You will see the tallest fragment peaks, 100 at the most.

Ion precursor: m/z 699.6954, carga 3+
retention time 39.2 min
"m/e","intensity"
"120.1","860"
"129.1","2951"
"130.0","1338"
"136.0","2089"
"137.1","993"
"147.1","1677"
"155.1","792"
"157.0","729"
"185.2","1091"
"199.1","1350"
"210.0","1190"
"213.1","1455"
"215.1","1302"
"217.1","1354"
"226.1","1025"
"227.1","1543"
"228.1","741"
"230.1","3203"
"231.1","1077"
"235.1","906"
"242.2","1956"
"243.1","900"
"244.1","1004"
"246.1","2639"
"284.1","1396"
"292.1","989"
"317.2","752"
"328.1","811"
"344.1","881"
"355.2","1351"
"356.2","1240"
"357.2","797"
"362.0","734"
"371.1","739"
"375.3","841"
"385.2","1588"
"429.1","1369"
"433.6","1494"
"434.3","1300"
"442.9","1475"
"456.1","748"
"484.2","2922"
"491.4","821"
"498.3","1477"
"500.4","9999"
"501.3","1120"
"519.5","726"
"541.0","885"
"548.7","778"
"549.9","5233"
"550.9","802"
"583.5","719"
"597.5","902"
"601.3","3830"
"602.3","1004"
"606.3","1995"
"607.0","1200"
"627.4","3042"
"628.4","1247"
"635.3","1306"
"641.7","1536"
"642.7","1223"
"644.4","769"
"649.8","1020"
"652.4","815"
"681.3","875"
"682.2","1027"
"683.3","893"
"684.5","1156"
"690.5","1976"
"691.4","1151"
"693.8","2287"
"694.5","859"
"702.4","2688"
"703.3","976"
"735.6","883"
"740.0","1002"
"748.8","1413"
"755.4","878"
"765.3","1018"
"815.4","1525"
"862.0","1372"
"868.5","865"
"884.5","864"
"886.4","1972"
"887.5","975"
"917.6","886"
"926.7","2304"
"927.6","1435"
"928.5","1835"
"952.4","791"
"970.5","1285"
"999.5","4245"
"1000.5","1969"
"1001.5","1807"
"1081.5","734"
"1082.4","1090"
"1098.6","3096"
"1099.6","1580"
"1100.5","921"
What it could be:
#1 RLDIEKEDPDALTPEEVK (prob. 0.99)
Mods: none; Molecular formula: C90H149N23O34; Calculated mass: 2096.0637 Da; Bond coverage: 14 of 17; Protein: C-1-tetrahydrofolate synthase, mitochondrial (MIS1, P09440); Protein's organism: Saccharomyces cerevisiae; Observed mass: 2096.064 Da; Residues the ladder does not order: R1-D3, P14-E15
Peak assignments: 147.1 [y1], 246.1 [y2], 375.3 [y3], 601.3 [y5], 702.4 [y6], 815.4 [y7], 886.4 [y8], 1098.6 [y10], 549.9 [y10^2+], 385.2 [b3], 498.3 [b4], 627.4 [b5], 755.4 [b6], 884.5 [b7], 442.9 [b7^2+], 999.5 [b8], 500.4 [b8^2+], 548.7 [b9^2+], 606.3 [b10^2+], 748.8 [b13^2+], 862.0 [b15^2+], 926.7 [b16^2+], 868.5 [y8-H2O], 1081.5 [y10-NH3], 242.2 [a2], 129.1 [a1 or y1-H2O], 602.3 [y5 13C], 628.4 [b5 13C], 703.3 [y6 13C], 887.5 [y8 13C], 1000.5 [b8 13C], 1099.6 [y10 13C]

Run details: Taxon: Saccharomyces cerevisiae. The study asks whether the conserved aspartic protease Ddi1 helps repair DNA-protein crosslinks in budding yeast. Chromatin from yeast lacking WSS1 and DDI1, complemented with either wild-type DDI1 or the protease-dead ddi1-D220A and treated with hydroxyurea, was compared by SILAC proteomics. Digestion protease: trypsin. Data were collected with HCD fragmentation on Orbitrap Fusion. MS2 resolution: low (0.5 m/z tolerance).